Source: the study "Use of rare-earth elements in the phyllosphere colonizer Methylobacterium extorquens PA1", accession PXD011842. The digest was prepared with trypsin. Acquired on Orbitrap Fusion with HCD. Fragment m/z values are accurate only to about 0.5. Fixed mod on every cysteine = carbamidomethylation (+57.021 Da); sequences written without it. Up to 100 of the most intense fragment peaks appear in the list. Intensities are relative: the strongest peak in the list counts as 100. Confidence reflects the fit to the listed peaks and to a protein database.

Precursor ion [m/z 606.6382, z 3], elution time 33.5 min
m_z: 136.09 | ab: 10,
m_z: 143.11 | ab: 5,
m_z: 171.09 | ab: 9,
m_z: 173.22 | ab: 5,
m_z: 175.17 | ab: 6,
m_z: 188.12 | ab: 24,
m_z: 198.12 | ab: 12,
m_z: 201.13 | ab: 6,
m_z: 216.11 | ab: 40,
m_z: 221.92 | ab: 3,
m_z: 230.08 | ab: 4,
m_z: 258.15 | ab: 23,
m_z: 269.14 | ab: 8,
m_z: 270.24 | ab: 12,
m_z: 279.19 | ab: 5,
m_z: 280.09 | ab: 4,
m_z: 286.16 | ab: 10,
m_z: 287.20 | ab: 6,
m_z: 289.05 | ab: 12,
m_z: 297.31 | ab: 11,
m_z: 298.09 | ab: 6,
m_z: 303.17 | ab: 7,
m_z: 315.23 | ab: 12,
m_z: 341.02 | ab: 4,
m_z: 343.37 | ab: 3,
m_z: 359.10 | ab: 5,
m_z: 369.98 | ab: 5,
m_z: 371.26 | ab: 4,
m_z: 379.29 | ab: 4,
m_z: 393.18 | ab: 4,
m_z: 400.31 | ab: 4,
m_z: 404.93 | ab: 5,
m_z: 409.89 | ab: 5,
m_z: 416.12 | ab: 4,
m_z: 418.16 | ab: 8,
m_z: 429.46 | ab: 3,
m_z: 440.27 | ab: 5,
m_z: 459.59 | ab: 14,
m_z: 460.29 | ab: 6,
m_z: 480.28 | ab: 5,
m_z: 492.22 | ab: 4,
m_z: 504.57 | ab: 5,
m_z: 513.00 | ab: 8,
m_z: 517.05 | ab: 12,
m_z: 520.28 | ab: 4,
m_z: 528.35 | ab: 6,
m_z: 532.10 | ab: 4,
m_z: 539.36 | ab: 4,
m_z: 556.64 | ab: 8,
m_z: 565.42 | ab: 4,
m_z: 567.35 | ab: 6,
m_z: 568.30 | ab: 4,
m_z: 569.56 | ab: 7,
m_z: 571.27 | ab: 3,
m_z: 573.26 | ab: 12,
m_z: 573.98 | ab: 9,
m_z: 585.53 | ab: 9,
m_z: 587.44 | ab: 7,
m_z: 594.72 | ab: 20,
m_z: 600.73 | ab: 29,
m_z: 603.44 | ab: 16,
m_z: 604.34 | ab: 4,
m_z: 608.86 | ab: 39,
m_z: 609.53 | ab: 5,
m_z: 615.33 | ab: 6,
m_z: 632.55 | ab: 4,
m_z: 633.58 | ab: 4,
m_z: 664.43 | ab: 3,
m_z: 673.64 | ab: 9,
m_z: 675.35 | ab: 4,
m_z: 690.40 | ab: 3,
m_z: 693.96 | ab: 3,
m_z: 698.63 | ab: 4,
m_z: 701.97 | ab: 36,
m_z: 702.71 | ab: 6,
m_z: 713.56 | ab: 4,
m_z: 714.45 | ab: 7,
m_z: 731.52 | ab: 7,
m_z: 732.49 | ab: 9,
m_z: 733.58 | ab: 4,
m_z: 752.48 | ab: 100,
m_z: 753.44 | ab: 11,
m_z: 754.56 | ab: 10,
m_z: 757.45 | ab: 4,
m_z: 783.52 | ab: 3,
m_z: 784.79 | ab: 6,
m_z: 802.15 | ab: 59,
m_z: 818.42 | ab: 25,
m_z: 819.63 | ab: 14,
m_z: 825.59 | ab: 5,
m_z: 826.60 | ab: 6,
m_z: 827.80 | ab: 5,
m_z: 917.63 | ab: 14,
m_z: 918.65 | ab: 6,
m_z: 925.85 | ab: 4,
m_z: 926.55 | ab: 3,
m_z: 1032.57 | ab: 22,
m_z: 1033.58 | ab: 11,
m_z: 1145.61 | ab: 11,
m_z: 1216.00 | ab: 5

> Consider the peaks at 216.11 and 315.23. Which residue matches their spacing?
They sit 99.12 apart, and that matches valine (V) (residue mass 99.07).

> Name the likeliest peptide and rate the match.
NTVTGEALDVSQGKEGGR, 99%

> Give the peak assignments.
y1: 175.17
a2: 188.12
b2-H2O: 198.12
b2: 216.11
y3: 289.05
b3: 315.23
y4: 418.16
y9(2+): 459.59
y10(2+): 517.05
y5-H2O: 528.35
y11(2+): 573.26
precursor-H2O(3+): 600.73
y6: 603.44
y6 iso1: 604.34
y13(2+): 673.64
y14(2+): 701.97
y7: 731.52
y15(2+): 752.48
y16(2+): 802.15
y8: 818.42
y9: 917.63
y9 iso1: 918.65
y10: 1032.57
y10 iso1: 1033.58
y11: 1145.61

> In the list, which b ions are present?
b2 and b3.

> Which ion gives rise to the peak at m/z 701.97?
The ion at m/z 701.97 is y14(2+), corresponding to the last 14 residues (GEALDVSQGKEGGR), charge 2+.